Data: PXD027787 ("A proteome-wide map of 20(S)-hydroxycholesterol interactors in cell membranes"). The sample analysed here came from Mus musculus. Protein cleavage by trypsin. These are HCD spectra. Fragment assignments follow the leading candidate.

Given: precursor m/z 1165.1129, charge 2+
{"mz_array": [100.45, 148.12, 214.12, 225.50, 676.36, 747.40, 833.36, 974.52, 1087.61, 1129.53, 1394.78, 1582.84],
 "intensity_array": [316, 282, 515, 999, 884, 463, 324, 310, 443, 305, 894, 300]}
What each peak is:
m/z 214.12: b2
m/z 676.36: y7
m/z 747.40: y8
m/z 974.52: y10
m/z 1087.61: y11
m/z 1129.53: b11
m/z 1394.78: y14
m/z 1582.84: b15
Ranking:
- (+43.01)-VAFTGSTEVGHLIQVAAGSSNLK, probability 35%
Measured neutral mass: 2328.211 Da